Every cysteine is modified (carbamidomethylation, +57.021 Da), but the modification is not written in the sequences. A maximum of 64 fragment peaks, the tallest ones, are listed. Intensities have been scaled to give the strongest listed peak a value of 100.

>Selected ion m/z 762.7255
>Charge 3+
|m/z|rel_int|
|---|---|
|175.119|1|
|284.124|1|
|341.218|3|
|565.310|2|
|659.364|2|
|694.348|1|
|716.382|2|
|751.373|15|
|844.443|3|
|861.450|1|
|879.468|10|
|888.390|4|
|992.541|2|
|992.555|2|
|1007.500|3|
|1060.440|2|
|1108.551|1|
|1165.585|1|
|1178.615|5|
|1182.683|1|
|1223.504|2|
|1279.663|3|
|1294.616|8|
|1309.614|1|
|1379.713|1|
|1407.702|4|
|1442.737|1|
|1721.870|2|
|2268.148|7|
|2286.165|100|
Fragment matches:
mz,ion
175.119,y1
1721.870,y15
861.450,y15^2
565.310,b6
1279.663,b13
2286.165,precursor
Sequences that fit:
* IGSHGIALMQVDGKDFSINQR [low]
Observed mass: 2285.155 Da

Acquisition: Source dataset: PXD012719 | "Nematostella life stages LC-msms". The sample was prepared from Nematostella vectensis. Peptides were generated by digestion with trypsin. Data were collected on Q Exactive. Where isotope peaks gave a fragment's charge, it was converted to its singly charged m/z.